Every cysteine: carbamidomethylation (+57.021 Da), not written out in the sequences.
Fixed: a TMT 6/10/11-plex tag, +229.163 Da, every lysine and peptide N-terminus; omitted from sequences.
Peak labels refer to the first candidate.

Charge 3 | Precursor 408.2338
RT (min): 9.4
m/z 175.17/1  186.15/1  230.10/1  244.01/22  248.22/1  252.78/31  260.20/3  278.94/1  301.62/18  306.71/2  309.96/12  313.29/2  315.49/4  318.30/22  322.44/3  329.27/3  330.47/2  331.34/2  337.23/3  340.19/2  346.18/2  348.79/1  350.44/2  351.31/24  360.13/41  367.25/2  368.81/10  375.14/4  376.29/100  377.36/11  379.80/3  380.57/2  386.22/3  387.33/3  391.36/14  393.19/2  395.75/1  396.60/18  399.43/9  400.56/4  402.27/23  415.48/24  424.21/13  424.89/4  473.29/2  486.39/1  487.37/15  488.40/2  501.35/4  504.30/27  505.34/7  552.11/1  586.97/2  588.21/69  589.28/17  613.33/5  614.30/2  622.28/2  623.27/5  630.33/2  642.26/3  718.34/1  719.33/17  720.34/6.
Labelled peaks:
360.13,y4²⁺ or b5²⁺
376.29,y1
377.36,y1+i
402.27,p-H2O³⁺
415.48,b6-H2O²⁺
424.21,b6²⁺
487.37,y2-H2O or b3-H2O
Candidates, best first:
#1 GSMGREK (tentative, 55%)
#2 VSGDMQK (speculative, 20%)

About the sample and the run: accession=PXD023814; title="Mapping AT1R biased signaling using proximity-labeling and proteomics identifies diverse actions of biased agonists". The biological material was derived from Homo sapiens. Recorded for this sample: material: cells (streptavidin-enriched proximity-labeled proteins); genotype: doxycycline-inducible AT1R-APEX overexpression; extract: biotin-streptavidin enrichment; method: TMT multiplexed labeling, Orbitrap. The enzyme used for digestion was trypsin. The fragments were produced by CID. MS2 resolution: low (0.5 m/z tolerance).